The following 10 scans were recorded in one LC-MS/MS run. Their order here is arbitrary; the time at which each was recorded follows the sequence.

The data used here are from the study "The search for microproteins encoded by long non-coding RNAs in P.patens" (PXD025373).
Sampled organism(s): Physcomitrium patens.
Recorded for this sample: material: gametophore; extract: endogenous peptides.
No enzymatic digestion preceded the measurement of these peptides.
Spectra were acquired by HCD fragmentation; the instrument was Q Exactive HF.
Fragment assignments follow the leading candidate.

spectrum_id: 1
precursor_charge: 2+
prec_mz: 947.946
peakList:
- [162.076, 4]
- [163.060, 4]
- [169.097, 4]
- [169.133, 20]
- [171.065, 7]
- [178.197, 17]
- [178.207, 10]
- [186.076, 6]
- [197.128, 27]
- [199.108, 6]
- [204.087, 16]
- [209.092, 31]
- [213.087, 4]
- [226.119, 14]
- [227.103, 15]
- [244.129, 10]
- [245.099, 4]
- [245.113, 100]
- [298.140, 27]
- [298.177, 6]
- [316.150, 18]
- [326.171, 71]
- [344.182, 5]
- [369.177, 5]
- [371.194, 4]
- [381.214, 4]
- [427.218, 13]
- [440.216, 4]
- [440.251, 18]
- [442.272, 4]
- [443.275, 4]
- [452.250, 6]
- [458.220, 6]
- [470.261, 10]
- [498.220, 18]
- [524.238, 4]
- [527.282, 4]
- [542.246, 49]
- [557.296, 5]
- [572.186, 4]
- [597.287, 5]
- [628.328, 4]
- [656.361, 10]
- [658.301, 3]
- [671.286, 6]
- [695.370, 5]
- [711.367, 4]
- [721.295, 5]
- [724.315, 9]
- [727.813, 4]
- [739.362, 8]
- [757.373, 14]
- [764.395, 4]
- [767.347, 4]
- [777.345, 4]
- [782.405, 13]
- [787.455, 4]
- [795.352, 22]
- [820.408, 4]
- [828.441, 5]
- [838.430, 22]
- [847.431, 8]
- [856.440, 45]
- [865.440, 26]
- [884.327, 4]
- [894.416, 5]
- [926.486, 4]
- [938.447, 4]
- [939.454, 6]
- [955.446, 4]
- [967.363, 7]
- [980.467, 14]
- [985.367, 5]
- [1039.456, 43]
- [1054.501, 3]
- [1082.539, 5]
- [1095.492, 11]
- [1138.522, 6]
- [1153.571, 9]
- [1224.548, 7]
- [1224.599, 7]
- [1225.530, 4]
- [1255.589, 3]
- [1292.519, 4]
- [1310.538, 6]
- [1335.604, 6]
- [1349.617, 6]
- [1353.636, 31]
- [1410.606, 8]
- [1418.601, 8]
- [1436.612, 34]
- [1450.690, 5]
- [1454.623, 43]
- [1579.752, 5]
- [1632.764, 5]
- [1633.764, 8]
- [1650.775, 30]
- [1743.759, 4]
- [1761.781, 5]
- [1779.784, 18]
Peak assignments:
245.113,y2
326.171,internal VPE
542.246,y5
856.440,b8
1039.456,y10
1353.636,b13
1650.775,b16
197.128,internal VP
298.140,y3-H2O
838.430,b8-H2O
795.352,y8-H2O
169.133,internal VP-CO
316.150,y3
498.220,internal PEAAE
227.103,y2-H2O
757.373,b7
1153.571,b11
724.315,y7-H2O
1633.764,b16-NH3
739.362,b7-H2O
1224.599,b12
458.220,b4
671.286,y6
1138.522,y11
1579.752,b15
1632.764,b16-H2O
369.177,internal PEAA
828.441,a8
1082.539,b10
1450.690,b14
440.216,b4-H2O
169.097,internal AP
524.238,y5-H2O
658.301,b6
Suggested sequence: EAKEAEVVPEAAEPEAPE
P(correct): 0.99
RT: 33.4 min

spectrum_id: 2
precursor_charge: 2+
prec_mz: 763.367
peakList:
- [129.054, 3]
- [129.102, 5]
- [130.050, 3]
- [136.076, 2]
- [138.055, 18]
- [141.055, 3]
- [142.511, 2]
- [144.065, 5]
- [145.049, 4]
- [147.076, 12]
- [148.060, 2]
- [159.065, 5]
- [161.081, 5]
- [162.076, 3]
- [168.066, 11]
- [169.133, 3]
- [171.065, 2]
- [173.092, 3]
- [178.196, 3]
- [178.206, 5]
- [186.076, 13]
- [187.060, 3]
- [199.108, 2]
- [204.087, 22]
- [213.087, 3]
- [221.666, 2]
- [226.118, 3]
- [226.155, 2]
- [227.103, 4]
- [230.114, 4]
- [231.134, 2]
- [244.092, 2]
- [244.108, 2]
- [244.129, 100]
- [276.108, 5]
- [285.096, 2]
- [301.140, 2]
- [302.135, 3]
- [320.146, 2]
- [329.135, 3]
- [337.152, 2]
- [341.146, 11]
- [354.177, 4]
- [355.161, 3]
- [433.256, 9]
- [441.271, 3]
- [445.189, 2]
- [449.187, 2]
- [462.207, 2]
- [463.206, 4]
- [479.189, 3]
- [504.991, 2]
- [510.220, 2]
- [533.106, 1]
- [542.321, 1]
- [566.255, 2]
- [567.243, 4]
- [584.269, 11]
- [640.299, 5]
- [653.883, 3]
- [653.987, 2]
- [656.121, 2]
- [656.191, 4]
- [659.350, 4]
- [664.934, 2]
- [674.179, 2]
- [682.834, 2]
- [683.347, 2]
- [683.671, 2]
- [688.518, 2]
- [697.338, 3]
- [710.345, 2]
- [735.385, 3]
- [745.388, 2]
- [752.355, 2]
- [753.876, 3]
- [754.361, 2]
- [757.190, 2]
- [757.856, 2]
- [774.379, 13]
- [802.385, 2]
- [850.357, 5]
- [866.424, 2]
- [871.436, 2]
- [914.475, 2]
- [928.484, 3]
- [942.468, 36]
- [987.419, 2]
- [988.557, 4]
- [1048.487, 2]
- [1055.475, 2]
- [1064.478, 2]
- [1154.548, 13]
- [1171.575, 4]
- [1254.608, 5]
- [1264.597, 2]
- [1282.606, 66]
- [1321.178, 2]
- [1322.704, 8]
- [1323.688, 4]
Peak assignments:
244.129,y2
1282.606,b12
942.468,b9
774.379,b7
1154.548,b11
147.076,y1
584.269,y5
341.146,internal PDQ
433.256,b4
1254.608,a12
850.357,y8-NH3
227.103,y2-NH3
567.243,y5-NH3
354.177,y3-H2O
659.350,b6
355.161,y3-NH3
479.189,internal HPED
130.050,y1-NH3
226.118,y2-H2O
213.087,internal DP
169.133,a2
752.355,y7
914.475,a9
1264.597,b12-H2O
510.220,internal PEDPA
566.255,y5-H2O
754.361,prec-H2O 2+
871.436,b8
244.092,internal DQ
Suggested sequence: VPVHPEDPAPDQPQ
P(correct): 0.99
RT: 20.6 min

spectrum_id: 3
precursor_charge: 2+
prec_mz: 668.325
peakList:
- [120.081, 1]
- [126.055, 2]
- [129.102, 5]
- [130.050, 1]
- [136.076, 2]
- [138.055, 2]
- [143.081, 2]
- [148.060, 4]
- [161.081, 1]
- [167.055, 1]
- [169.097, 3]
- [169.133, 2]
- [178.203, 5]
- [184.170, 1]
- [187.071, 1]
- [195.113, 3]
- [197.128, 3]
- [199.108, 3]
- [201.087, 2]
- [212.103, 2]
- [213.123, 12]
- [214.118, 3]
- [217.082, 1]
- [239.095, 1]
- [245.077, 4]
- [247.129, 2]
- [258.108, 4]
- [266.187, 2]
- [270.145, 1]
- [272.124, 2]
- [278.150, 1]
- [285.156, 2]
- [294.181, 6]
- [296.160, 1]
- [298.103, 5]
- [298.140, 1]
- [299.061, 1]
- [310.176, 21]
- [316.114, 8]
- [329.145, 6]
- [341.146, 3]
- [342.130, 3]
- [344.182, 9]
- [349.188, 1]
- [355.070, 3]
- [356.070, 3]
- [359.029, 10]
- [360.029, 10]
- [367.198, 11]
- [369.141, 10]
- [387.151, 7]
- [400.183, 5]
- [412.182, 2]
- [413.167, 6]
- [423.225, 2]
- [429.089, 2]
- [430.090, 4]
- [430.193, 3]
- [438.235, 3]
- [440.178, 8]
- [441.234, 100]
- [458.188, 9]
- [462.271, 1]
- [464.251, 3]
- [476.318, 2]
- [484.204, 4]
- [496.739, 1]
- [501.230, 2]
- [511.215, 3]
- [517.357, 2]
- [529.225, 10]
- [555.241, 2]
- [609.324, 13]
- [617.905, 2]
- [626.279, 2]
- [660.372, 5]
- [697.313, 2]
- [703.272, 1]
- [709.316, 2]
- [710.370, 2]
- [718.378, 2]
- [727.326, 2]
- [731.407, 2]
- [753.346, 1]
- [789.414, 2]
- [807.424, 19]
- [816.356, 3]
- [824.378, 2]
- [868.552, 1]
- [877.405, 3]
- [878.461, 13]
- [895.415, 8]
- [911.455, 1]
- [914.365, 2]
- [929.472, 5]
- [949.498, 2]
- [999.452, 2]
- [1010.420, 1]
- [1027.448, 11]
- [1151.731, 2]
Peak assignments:
441.234,y4
807.424,y8
878.461,y9
609.324,y6
367.198,internal APTP
369.141,b4-H2O
529.225,b6
458.188,b5
344.182,y3
440.178,b5-H2O
895.415,b10
316.114,b3
387.151,b4
294.181,internal PPV
329.145,internal DAAA
298.103,b3-H2O
148.060,y1
258.108,internal DAA
245.077,b2
197.128,internal PV
199.108,internal PT
511.215,b6-H2O
214.118,internal AAA
169.097,internal AP
464.251,internal PTPAP
877.405,b10-H2O
430.193,a5
195.113,internal PP
710.370,y7
626.279,b7
285.156,internal AAAA
727.326,b8
501.230,a6
824.378,b9
143.081,internal AA
423.225,y4-H2O
949.498,y10
247.129,y2
169.133,internal PV-CO
709.316,b8-H2O
789.414,y8-H2O
278.150,internal PTP-H2O
296.160,internal PTP
130.050,y1-H2O
270.145,internal APT
217.082,a2
462.271,internal PAPPV
187.071,internal DA
Suggested sequence: EDAAAAPTPAPPVE
P(correct): 0.99
RT: 30.4 min

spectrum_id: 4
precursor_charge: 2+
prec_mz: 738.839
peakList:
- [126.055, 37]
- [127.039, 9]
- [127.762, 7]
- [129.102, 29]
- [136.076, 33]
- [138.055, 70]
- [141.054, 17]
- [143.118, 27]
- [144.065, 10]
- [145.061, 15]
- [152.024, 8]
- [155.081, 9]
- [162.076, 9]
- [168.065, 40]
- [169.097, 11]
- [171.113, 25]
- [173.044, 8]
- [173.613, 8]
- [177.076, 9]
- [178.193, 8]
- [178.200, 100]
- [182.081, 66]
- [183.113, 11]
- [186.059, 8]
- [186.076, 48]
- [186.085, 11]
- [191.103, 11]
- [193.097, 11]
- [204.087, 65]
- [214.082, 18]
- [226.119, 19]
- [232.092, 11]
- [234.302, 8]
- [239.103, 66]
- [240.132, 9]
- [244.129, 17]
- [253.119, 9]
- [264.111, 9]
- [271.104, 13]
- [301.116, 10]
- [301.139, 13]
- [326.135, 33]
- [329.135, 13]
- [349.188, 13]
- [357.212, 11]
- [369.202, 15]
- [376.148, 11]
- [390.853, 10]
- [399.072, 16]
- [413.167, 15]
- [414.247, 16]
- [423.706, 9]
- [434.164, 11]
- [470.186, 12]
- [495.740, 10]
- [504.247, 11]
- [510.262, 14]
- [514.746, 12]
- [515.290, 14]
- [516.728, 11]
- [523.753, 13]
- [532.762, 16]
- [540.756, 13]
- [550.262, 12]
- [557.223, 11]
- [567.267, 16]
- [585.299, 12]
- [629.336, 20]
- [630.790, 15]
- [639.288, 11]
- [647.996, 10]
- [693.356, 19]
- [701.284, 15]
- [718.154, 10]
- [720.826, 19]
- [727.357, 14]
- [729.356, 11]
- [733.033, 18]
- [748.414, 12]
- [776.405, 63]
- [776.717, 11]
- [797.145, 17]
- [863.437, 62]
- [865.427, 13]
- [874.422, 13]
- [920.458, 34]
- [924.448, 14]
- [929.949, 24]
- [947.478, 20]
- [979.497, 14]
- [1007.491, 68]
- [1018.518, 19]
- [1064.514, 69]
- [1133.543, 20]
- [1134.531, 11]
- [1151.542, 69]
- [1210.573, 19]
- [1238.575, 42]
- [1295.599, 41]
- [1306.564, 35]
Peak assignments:
1064.514,b11
1151.542,b12
1007.491,b10
239.103,y2
182.081,y1
776.405,b7
863.437,b8
1238.575,b13
1295.599,b14
1306.564,y13
920.458,b9
136.076,imm. Y
326.135,y3
143.118,a2
171.113,b2
1133.543,b12-H2O
629.336,b6
1210.573,a13
214.082,internal SGS-H2O
567.267,b12-H2O 2+
532.762,b11 2+
414.247,b4
413.167,y4
145.061,internal SG
515.290,b5
979.497,a10
523.753,b11-H2O 2+
748.414,a7
470.186,y5
557.223,y6
232.092,internal SGS
504.247,b10 2+
495.740,b10-NH3 2+
423.706,b8-NH3 2+
240.132,b3-H2O
Suggested sequence: AVSRTNFSGSGSSGY
P(correct): 0.99
RT: 22.1 min

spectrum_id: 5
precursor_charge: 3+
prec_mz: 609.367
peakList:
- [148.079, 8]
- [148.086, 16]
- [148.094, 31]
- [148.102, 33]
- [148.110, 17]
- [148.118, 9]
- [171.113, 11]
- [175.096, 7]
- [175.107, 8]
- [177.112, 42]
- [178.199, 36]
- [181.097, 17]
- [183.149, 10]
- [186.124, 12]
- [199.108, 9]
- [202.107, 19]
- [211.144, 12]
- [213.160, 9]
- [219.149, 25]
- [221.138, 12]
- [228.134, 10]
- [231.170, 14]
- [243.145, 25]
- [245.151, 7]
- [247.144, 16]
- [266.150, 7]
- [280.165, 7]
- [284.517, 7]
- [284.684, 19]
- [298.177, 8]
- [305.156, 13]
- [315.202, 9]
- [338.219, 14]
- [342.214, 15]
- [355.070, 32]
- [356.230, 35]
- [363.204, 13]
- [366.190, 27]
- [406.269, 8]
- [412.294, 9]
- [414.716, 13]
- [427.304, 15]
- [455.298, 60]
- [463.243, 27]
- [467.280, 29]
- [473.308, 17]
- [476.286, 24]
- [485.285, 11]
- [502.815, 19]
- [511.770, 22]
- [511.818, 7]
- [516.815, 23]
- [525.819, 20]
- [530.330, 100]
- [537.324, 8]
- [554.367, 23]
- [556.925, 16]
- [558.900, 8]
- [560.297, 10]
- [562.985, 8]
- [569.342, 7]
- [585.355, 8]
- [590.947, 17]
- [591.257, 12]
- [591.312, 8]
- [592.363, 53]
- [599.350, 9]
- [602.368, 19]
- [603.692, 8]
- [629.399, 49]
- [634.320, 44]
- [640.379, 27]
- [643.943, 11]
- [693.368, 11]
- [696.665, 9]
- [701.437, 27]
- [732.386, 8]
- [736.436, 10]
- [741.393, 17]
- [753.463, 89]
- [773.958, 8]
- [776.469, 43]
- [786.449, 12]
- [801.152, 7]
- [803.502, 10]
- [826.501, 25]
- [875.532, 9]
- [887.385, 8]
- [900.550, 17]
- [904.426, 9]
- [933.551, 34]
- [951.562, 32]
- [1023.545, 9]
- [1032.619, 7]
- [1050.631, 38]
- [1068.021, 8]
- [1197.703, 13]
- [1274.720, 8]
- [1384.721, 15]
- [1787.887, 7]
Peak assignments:
530.330,y6
753.463,b7
629.399,y7
776.469,y8
1050.631,b10
356.230,internal GGKL
933.551,b9-H2O
951.562,b9
467.280,b9-H2O 2+
640.379,b6
826.501,b16 2+
243.145,internal GGK
476.286,b9 2+
516.815,b10-H2O 2+
525.819,b10 2+
473.308,y5
342.214,internal NKV
1197.703,b11
228.134,b2
736.436,b7-NH3
875.532,y9
315.202,y7 2+
412.294,internal KVAL
599.350,b11 2+
175.107,y2
537.324,y11 2+
298.177,internal PTV
603.692,prec-NH3 3+
585.355,y12-NH3 2+
1032.619,b10-H2O
569.342,b5
280.165,internal PTV-H2O
Suggested sequence: LNNKVALPTVFVGGKLVG
P(correct): 0.99
RT: 60.6 min

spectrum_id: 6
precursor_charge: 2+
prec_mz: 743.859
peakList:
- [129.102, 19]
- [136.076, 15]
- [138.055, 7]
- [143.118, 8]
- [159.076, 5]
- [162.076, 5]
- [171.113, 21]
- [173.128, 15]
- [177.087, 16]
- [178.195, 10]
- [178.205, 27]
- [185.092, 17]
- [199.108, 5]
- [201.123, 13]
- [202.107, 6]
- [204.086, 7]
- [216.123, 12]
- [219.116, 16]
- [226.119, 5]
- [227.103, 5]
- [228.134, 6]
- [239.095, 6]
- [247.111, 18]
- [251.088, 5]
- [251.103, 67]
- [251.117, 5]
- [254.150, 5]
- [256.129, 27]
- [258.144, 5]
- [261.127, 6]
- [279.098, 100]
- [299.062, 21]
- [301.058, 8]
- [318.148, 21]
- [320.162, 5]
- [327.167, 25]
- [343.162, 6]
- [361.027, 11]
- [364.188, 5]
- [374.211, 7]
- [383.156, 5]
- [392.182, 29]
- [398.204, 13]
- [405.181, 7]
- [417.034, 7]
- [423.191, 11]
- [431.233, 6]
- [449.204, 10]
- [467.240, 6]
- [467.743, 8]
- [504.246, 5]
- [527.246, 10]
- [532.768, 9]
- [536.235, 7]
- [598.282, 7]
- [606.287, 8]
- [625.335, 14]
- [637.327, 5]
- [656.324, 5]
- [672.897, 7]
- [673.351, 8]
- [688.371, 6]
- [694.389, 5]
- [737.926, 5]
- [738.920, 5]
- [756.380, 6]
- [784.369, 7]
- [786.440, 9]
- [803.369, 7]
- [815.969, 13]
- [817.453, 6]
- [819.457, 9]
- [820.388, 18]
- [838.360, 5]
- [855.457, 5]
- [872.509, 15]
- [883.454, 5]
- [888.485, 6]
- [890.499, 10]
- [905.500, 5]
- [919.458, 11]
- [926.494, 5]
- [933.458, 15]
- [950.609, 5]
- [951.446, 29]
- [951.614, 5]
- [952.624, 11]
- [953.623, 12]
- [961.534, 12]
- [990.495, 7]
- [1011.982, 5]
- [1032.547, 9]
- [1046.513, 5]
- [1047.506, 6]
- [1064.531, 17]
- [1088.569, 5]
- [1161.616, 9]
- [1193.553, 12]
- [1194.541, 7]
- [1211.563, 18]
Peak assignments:
279.098,b2
251.103,a2
951.446,b9
392.182,b3
318.148,internal M(ox)VA
1211.563,b11
1064.531,b10
177.087,y2
136.076,imm. Y
1193.553,b11-H2O
423.191,y4
449.204,b4
405.181,y4-H2O
536.235,b5
1194.541,b11-NH3
374.211,internal LIM(ox)
1047.506,b10-NH3
431.233,internal IM(ox)VA
364.188,a3
1046.513,b10-H2O
159.076,y2-H2O
838.360,b8
258.144,y3-H2O
Suggested sequence: DYIGSSTNLIM(ox)VAS
P(correct): 0.99
RT: 57.9 min

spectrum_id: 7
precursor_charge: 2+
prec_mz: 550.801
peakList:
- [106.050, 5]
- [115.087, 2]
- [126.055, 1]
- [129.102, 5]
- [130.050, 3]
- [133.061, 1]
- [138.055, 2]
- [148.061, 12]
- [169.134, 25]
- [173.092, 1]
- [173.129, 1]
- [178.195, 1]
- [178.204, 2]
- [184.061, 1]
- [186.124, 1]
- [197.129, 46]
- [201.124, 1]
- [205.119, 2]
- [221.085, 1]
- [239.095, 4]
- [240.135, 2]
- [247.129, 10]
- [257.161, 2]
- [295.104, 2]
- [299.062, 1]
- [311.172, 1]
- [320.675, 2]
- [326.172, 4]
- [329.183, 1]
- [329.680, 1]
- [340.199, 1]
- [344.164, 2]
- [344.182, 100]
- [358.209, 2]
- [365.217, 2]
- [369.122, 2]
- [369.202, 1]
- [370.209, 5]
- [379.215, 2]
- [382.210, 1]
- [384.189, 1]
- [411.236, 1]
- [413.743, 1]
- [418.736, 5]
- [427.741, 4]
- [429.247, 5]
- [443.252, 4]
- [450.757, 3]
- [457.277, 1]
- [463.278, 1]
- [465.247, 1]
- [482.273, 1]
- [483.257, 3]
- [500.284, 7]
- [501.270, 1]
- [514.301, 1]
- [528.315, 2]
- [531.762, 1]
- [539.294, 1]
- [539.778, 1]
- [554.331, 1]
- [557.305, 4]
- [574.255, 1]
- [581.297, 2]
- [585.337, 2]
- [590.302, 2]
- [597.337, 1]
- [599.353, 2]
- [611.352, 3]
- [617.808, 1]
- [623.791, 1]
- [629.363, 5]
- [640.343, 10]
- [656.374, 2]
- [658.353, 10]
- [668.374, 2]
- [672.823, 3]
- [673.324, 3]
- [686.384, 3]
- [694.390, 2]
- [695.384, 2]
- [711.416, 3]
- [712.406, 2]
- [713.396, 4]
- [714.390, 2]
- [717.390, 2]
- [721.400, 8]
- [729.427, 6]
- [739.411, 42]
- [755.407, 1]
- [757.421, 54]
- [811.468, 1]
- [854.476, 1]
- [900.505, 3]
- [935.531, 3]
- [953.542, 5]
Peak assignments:
344.182,y3
757.421,b9
197.129,internal VP
739.411,b9-H2O
169.134,internal VP-CO
148.061,y1
658.353,b8
640.343,b8-H2O
247.129,y2
500.284,b6
729.427,a9
953.542,b11
418.736,b10-H2O 2+
370.209,b9-H2O 2+
429.247,b5
557.305,b7
427.741,b10 2+
443.252,y4
326.172,y3-H2O
483.257,b6-NH3
130.050,y1-H2O
935.531,b11-H2O
379.215,b9 2+
358.209,b4
320.675,b8-H2O 2+
240.135,b3-NH3
257.161,b3
201.124,internal TV
186.124,internal GK
411.236,b5-H2O
173.129,internal TV-CO
854.476,b10
340.199,b4-H2O
173.092,internal TA
482.273,b6-H2O
329.680,b8 2+
539.294,b7-H2O
329.183,internal AGTV
Suggested sequence: AGKTAAGTVPVE
P(correct): 0.99
RT: 16.8 min

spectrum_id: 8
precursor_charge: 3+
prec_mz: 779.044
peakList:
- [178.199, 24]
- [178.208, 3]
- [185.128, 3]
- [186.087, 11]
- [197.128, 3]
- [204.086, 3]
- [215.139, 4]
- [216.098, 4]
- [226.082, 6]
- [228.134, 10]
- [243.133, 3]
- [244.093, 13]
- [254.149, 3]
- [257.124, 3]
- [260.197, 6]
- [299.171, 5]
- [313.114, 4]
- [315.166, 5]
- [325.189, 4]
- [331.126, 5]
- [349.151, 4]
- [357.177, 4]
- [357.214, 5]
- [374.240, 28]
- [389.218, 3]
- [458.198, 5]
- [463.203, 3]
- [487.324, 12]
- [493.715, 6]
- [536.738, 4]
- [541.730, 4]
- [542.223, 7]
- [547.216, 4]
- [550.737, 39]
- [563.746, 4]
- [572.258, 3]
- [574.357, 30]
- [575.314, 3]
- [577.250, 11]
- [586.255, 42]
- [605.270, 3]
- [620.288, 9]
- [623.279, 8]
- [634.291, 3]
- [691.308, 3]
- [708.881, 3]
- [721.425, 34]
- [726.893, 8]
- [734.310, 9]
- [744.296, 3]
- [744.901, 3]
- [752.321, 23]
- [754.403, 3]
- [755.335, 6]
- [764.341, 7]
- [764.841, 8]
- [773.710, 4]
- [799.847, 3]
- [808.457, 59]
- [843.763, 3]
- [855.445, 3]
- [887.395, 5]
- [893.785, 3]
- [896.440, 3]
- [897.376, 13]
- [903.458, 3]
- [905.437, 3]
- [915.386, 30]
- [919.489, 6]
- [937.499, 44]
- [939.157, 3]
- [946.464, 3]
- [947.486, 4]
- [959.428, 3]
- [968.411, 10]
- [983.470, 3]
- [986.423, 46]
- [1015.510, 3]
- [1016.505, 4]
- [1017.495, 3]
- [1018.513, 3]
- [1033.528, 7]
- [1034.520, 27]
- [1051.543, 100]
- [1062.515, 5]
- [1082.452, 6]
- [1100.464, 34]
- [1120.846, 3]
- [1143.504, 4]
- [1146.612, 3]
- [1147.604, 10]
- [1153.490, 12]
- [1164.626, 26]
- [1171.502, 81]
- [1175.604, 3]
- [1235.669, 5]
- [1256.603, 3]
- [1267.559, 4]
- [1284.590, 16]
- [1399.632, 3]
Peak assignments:
1051.543,y9
1171.502,b10
808.457,y7
986.423,b8
937.499,y8
586.255,b10 2+
550.737,b9 2+
1100.464,b9
721.425,y6
574.357,y5
915.386,b7
374.240,y3
1034.520,y9-NH3
1164.626,y10
752.321,b6
1284.590,b11
897.376,b7-H2O
244.093,internal NE
487.324,y4
1153.490,b10-H2O
577.250,b10-H2O 2+
186.087,internal AN
228.134,internal IN
1147.604,y10-NH3
968.411,b8-H2O
734.310,b6-H2O
764.841,b13 2+ isotope
623.279,b5
542.223,b9-NH3 2+
1033.528,y9-H2O
764.341,b13 2+
493.715,b8 2+
919.489,y8-H2O
1082.452,b9-H2O
260.197,y2
226.082,internal NE-H2O
755.335,b13-H2O 2+
887.395,a7
357.214,y3-NH3
299.171,internal NAL
1235.669,y11
315.166,internal SIN
458.198,b7 2+
331.126,internal NES
215.139,a2
1143.504,a10
216.098,internal NE-CO
313.114,internal NES-H2O
541.730,b9-H2O 2+
1267.559,b11-NH3
349.151,internal YAN
357.177,b3
605.270,b5-H2O
185.128,internal AL
1146.612,y10-H2O
691.308,b12-NH3 2+
257.124,internal ANA
243.133,b2
Suggested sequence: EINHEEYANALNESFSINLK
P(correct): 0.99
RT: 58.0 min

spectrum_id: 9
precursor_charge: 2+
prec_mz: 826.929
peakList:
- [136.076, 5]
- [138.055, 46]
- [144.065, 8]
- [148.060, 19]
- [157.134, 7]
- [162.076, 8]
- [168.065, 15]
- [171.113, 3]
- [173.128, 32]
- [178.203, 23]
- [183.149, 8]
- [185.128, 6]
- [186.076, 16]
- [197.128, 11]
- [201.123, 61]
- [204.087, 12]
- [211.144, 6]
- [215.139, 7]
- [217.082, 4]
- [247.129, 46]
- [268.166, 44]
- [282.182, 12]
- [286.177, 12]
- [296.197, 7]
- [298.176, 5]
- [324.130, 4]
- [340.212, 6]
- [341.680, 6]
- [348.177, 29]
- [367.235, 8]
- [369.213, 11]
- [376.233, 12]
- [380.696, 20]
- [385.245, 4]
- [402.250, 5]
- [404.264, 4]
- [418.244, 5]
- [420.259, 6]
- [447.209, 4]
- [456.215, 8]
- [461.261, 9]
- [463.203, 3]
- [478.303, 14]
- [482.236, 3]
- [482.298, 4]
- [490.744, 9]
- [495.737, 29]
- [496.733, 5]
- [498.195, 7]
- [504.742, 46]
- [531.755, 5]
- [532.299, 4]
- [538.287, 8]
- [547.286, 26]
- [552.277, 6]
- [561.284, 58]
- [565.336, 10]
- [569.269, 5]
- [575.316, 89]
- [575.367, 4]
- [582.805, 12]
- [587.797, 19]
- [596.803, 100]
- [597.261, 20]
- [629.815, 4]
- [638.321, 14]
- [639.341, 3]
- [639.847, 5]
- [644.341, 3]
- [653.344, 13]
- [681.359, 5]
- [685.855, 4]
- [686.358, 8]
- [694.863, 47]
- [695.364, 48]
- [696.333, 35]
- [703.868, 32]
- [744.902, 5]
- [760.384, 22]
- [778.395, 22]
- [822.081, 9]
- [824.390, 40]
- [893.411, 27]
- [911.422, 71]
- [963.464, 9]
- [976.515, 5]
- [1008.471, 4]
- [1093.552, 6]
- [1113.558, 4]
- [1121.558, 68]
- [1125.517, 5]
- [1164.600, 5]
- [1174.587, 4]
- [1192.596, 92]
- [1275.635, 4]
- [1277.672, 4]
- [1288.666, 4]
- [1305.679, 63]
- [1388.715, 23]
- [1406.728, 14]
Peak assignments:
596.803,b12 2+
1192.596,b12
911.422,b9
1121.558,b11
1305.679,b13
201.123,internal TV
561.284,b11 2+
695.364,b14-H2O 2+ isotope
694.863,b14-H2O 2+
247.129,y2
504.742,b10 2+
268.166,internal AIT-H2O
824.390,b8
696.333,b7
173.128,internal TV-CO
703.868,b14 2+
495.737,b10-H2O 2+
348.177,y3
893.411,b9-H2O
1388.715,b14-H2O
597.261,b6
148.060,y1
587.797,b12-H2O 2+
1406.728,b14
653.344,b13 2+
282.182,internal PIA
286.177,internal AIT
197.128,internal IT-H2O
369.213,internal SPIA
461.261,y4
456.215,b9 2+
183.149,internal PI-CO
157.134,internal IA-CO
498.195,b5
215.139,internal IT
552.277,b11-H2O 2+
185.128,internal IA
211.144,internal PI
298.176,internal SPI
1164.600,a12
569.269,a6
1174.587,b12-H2O
1288.666,b13-NH3
447.209,b9-H2O 2+
217.082,b2
1008.471,b10
532.299,y5
385.245,internal AITV
644.341,b13-H2O 2+
Suggested sequence: TDGSHVVQSPIAITVE
P(correct): 0.99
RT: 51.0 min

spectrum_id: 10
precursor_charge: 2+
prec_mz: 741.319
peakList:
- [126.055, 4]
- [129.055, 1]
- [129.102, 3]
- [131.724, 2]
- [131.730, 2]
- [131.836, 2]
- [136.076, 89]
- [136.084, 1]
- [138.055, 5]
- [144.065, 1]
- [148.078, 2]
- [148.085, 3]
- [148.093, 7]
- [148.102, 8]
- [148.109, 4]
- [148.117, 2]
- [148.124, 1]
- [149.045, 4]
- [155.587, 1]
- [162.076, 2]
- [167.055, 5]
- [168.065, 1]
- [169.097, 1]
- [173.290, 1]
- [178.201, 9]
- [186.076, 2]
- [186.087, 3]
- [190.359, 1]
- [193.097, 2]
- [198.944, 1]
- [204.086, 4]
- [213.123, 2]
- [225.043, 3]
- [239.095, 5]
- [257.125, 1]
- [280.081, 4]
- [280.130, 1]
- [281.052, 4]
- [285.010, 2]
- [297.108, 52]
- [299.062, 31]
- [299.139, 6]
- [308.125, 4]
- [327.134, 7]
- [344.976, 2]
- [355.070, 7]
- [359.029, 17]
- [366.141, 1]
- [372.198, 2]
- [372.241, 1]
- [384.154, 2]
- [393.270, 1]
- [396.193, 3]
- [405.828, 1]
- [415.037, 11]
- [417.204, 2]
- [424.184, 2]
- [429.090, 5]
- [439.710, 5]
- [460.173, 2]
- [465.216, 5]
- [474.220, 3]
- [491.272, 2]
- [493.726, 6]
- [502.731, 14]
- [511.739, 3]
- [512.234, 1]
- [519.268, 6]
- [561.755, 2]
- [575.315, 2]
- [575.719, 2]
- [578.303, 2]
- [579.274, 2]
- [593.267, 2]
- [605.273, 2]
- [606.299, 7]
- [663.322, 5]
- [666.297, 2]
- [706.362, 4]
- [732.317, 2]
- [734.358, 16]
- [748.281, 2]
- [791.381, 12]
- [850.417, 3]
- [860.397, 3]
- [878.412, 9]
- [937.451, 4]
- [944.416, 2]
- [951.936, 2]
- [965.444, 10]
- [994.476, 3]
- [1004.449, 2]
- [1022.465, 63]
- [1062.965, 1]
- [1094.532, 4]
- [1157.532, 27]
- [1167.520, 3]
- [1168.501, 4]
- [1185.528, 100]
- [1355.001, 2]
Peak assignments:
1185.528,b12
136.076,imm. Y
1022.465,b11
297.108,y2
1157.532,a12
734.358,b7
502.731,b11-H2O 2+
791.381,b8
965.444,b10
878.412,b9
606.299,b5
327.134,internal YY
519.268,b4
299.139,internal YY-CO
439.710,b9 2+
663.322,b6
308.125,internal SGY
937.451,a10
1168.501,b12-NH3
706.362,a7
186.087,internal GAG
994.476,a11
860.397,b9-H2O
1167.520,b12-H2O
850.417,a9
474.220,b10-H2O 2+
396.193,b8 2+
511.739,b11 2+
460.173,y3
372.198,b3
593.267,b12 2+
732.317,prec-H2O 2+
578.303,a5
1004.449,b11-H2O
384.154,internal GYY
748.281,y7
491.272,a4
Suggested sequence: RTNFSGAGSSGYYD
P(correct): 0.99
RT: 25.5 min